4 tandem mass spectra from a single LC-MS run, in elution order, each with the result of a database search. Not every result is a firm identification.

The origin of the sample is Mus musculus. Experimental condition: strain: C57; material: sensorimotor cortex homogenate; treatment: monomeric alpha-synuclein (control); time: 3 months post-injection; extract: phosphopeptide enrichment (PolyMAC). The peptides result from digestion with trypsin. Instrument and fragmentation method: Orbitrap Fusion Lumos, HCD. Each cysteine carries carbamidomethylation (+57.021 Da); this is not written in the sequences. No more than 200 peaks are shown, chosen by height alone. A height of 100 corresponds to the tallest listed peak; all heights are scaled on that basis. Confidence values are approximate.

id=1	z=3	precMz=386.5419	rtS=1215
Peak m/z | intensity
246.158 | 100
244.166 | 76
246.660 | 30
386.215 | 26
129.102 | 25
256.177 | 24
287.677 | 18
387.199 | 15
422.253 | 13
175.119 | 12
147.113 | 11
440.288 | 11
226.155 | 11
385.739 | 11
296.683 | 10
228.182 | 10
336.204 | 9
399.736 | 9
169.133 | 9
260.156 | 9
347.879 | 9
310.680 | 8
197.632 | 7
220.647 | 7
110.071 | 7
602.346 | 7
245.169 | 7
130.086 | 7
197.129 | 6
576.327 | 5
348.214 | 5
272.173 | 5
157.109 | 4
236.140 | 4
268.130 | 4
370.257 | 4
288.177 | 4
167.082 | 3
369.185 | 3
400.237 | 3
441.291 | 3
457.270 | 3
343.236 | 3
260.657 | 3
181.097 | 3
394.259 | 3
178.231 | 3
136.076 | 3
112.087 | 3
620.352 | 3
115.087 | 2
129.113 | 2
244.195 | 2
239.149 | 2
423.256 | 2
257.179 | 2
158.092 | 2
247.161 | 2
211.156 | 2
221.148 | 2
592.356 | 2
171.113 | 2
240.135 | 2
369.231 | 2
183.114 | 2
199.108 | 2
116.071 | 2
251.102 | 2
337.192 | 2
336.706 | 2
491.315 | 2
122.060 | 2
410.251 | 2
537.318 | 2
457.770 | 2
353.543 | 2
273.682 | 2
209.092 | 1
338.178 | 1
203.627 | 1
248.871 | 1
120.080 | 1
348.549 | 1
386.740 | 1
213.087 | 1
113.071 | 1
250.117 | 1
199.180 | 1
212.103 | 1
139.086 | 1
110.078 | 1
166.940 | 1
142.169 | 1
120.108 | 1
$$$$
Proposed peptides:
1) RVPS[Phospho]PTPVPK [moderate, 65%]
2) RVPSPT[Phospho]PVPK [very weak, 30%]
Protein match: Serine/arginine repetitive matrix protein 2 (Srrm2, Q8BTI8); Residues: 2532-2541; Observed mass: 1156.604 Da
Assigned peaks (top candidate):
- 112.087: R-NH3 immonium
- 120.080: b2-NH3++
- 129.102: y1-H2O
- 129.113: a1
- 130.086: y1-NH3
- 147.113: y1
- 220.647: y4++
- 221.148: y4++ iso1
- 226.155: y2-H2O
- 228.182: a2
- 239.149: b2-NH3
- 244.166: y2
- 245.169: y2 iso1
- 256.177: b2
- 257.179: b2 iso1
- 260.156: b5-H3PO4++
- 260.657: b5-H3PO4++ iso1
- 310.680: b6-H3PO4++
- 336.204: b3-NH3
- 343.236: y3
- 422.253: b4-H3PO4
- 423.256: b4-H3PO4 iso1
- 440.288: y4
- 441.291: y4 iso1
- 457.270: b9-H3PO4++
- 457.770: b9-H3PO4++ iso1
- 620.352: b6-H3PO4

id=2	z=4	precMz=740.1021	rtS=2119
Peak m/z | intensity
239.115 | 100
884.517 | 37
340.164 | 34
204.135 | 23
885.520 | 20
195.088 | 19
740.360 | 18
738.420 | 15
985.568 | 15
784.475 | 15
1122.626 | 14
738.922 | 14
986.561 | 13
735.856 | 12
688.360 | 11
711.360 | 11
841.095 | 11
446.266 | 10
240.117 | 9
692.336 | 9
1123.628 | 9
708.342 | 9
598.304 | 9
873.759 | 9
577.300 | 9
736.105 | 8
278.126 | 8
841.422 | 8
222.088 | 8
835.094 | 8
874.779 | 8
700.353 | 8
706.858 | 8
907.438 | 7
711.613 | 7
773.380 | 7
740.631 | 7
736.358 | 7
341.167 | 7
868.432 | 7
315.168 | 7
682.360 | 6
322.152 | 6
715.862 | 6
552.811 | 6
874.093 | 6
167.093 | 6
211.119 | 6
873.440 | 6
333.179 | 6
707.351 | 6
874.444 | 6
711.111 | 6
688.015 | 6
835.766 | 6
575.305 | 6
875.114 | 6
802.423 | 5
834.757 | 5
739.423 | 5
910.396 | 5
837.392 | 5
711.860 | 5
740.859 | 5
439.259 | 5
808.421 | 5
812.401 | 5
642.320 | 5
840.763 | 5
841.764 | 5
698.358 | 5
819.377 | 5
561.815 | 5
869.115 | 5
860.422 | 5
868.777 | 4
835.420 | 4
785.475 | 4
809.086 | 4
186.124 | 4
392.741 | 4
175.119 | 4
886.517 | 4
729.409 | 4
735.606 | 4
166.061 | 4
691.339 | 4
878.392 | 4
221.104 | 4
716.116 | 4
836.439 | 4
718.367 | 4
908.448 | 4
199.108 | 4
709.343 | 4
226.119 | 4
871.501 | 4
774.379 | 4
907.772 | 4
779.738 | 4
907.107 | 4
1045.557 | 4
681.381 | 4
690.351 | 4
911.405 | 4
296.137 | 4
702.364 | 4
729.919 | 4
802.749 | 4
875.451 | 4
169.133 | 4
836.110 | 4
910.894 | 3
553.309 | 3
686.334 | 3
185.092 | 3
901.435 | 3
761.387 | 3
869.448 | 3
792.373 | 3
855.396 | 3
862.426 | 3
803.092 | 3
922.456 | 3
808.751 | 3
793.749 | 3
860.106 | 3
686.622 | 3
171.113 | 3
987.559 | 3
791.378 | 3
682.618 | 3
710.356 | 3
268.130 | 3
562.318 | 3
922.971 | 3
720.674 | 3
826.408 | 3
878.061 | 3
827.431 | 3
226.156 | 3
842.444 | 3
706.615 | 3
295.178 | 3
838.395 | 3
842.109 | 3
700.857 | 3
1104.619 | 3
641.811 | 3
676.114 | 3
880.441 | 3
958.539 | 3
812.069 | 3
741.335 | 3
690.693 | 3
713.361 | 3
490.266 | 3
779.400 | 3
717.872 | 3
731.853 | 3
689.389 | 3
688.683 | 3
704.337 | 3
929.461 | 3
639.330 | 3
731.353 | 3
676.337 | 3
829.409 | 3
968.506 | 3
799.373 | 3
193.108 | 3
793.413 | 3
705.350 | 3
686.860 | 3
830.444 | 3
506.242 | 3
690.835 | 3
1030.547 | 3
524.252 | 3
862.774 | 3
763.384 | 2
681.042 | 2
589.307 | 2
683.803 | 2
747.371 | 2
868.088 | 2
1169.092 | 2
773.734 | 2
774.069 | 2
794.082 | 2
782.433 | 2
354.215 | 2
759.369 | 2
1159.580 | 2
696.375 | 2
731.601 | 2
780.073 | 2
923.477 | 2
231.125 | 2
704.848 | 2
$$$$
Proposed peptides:
1) THTPS[Phospho]PTSPKSNS[Phospho]PQKHTPVLELEGK [very weak, 35%]
2) THTPSPTS[Phospho]PKSNS[Phospho]PQKHTPVLELEGK [very weak, 30%]
3) THTPS[Phospho]PTSPKS[Phospho]NSPQKHTPVLELEGK [very weak, 10%]
4) THTPSPTS[Phospho]PKS[Phospho]NSPQKHTPVLELEGK [very weak, 5%]
Observed mass: 2956.379 Da
Assigned peaks (top candidate):
- 167.093: y3++
- 171.113: int(TP-CO)
- 185.092: int(SP)
- 186.124: y2-H2O
- 199.108: int(TP)
- 204.135: y2
- 211.119: a2
- 221.104: b2-H2O
- 226.119: int(PQ)
- 226.156: int(PK)
- 239.115: b2
- 240.117: b2 iso1
- 315.168: y3-H2O
- 322.152: b3-H2O
- 333.179: y3
- 340.164: b3
- 341.167: b3 iso1
- 354.215: int(PQK)
- 439.259: int(PVLE)
- 446.266: y4
- 506.242: b5-H3PO4
- 552.811: y10-H2O++
- 553.309: y10-H2O++ iso1
- 561.815: y10++
- 562.318: y10++ iso1
- 575.305: y5
- 681.381: y12-NH3++
- 690.351: y18+++
- 704.337: b7-H3PO4
- 729.409: y13-H2O++
- 729.919: y13-NH3++
- 735.606: precursor-H2O++++
- 735.856: precursor-NH3++++
- 736.105: precursor-NH3++++ iso1
- 736.358: precursor-NH3++++ iso2
- 738.420: y13++
- 738.922: y13++ iso1
- 739.423: y13++ iso2
- 791.378: b8-H3PO4
- 884.517: y8
- 885.520: y8 iso1
- 886.517: y8 iso2
- 907.107: y24+++
- 907.438: y24+++ iso1
- 907.772: y24+++ iso2
- 922.456: y16++
- 985.568: y9
- 1104.619: y10-H2O
- 1122.626: y10
- 1123.628: y10 iso1
- 1169.092: y21-NH3++

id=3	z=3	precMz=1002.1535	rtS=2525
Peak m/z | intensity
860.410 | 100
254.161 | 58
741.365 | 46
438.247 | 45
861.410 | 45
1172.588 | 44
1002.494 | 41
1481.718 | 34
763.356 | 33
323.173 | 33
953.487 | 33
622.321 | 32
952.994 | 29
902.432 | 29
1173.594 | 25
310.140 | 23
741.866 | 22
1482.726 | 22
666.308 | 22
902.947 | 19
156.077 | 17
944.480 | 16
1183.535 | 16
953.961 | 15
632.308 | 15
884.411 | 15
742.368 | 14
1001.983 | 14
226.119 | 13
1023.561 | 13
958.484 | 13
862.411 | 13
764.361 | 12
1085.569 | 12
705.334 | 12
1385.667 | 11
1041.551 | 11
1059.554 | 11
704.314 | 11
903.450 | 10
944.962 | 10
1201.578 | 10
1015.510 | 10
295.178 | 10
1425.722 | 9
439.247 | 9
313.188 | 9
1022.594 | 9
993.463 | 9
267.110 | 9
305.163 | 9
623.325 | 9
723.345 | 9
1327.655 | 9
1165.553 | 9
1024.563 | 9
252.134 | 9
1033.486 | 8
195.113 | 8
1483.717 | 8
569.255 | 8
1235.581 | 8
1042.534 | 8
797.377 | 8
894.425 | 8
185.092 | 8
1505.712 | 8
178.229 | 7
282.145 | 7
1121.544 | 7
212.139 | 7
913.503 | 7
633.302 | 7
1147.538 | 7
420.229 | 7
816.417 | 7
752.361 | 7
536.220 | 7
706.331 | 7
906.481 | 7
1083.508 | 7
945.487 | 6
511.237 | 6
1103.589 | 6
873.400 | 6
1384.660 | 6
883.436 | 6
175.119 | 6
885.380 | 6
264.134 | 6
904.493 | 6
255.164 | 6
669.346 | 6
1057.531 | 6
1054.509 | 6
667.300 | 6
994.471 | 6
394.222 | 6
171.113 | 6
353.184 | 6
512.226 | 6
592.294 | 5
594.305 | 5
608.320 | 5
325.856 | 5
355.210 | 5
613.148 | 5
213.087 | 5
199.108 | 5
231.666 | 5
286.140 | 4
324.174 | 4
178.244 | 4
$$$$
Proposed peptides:
1) RPTT[Phospho]PAPTPTTPPQPPDPSKPPPGPMQH [strong, 95%]
Formula: C130H203N36O42PS; Backbone bonds with an ion: 14 of 27; Protein match: E3 ubiquitin-protein ligase PPP1R11 (Ppp1r11, A5A4Y9); Residues: 104-131; Observed mass: 3003.439 Da
Assigned peaks:
- 156.077: y1
- 171.113: int(PT-CO)
- 185.092: int(PS)
- 195.113: int(PP)
- 199.108: int(PT)
- 213.087: int(PD)
- 226.119: int(PQ)
- 252.134: int(PPG)
- 254.161: b2
- 255.164: b2 iso1
- 267.110: y2-NH3
- 295.178: int(PSK-H2O)
- 310.140: int(PPD)
- 313.188: int(PSK)
- 323.173: int(PPQ)
- 324.174: int(PPQ) iso1
- 355.210: b3
- 438.247: b4-H3PO4
- 439.247: b4-H3PO4 iso1
- 511.237: int(PGPMQ)
- 512.226: y4
- 536.220: b4
- 569.255: y5
- 622.321: int(PTTPPQ)
- 623.325: int(PTTPPQ) iso1
- 632.308: int(PPQPPD)
- 666.308: y6
- 704.314: b6
- 741.365: y14++
- 741.866: y14++ iso1
- 742.368: y14++ iso2
- 763.356: y7
- 764.361: y7 iso1
- 860.410: y8
- 861.410: y8 iso1
- 862.411: y8 iso2
- 884.411: b8-H2O
- 885.380: b8-NH3
- 902.432: y17++
- 1057.531: y10-H2O
- 1103.589: b11-H3PO4
- 1121.544: b21++
- 1172.588: y11
- 1173.594: y11 iso1
- 1183.535: b11-H2O
- 1201.578: b11
- 1384.660: y13
- 1481.718: y14
- 1482.726: y14 iso1
- 1483.717: y14 iso2
- 1505.712: b14-H2O

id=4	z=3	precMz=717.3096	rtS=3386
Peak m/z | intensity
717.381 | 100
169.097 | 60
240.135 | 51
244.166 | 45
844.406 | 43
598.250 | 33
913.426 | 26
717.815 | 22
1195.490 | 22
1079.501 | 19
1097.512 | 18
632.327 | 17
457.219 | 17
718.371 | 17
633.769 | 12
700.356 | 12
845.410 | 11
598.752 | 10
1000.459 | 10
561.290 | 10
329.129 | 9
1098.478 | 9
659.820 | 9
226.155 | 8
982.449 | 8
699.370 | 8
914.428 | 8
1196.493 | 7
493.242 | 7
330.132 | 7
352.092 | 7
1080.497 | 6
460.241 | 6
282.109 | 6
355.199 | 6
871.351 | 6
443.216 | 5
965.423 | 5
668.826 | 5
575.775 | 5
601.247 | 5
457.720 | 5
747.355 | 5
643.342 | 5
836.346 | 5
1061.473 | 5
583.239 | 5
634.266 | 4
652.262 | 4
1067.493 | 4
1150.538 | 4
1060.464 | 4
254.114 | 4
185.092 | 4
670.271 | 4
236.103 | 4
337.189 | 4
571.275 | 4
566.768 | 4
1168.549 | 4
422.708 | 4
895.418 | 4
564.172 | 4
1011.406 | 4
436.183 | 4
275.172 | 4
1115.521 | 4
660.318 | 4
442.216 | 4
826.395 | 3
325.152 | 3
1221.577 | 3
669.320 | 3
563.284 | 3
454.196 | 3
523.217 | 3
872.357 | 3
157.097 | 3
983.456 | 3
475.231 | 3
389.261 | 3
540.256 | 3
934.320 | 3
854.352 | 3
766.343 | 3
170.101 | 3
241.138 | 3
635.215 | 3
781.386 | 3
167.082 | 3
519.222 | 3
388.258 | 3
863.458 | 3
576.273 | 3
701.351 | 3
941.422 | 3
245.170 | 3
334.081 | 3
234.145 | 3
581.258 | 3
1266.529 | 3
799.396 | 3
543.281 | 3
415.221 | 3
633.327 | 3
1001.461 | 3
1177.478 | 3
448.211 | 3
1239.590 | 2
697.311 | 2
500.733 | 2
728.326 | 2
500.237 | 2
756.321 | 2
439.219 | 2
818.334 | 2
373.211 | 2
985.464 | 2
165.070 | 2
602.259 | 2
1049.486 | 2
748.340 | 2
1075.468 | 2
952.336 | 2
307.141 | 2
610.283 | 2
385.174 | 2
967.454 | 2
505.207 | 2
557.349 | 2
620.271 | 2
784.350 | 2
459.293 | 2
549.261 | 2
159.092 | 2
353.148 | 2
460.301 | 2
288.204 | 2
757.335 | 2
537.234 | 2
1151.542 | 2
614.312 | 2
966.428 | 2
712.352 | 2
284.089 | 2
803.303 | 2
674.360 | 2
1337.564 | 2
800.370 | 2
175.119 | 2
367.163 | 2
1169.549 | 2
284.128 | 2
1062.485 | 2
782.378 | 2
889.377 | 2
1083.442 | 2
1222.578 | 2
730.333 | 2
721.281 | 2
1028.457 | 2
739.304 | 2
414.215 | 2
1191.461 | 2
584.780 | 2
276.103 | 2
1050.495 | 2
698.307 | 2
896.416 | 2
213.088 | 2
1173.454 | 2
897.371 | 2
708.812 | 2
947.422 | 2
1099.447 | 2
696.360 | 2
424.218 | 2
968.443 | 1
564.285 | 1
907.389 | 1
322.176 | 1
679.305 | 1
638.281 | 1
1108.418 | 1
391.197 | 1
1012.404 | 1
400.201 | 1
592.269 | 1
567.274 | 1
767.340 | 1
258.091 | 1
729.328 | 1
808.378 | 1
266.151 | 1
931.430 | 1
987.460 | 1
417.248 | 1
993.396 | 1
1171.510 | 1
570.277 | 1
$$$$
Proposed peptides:
1) ETEHISSPWGESS[Phospho]PEELR [weak, 45%]
2) ETEHISSPWGES[Phospho]SPEELR [very weak, 30%]
3) ETEHISS[Phospho]PWGESSPEELR [very weak, 10%]
Protein match: GATOR2 complex protein WDR59 (Wdr59, Q8C0M0); Residues: 828-845; Observed mass: 2148.907 Da
Assigned peaks (top candidate):
- 159.092: W immonium
- 175.119: y1
- 213.088: b2-H2O
- 288.204: y2
- 322.176: y5++
- 400.201: y7-H3PO4++
- 417.248: y3
- 493.242: y9-H3PO4++
- 505.207: y8-NH3++
- 592.269: b5-H2O
- 610.283: b5
- 643.342: y5
- 669.320: a6
- 679.305: b6-H2O
- 697.311: b6
- 712.352: y6-H3PO4
- 766.343: b7-H2O
- 784.350: b7
- 799.396: y7-H3PO4
- 818.334: b15-H3PO4++
- 897.371: y7
- 985.464: y9-H3PO4
- 1049.486: b9-H2O
- 1050.495: b9-H2O iso1
- 1067.493: b9
- 1083.442: y9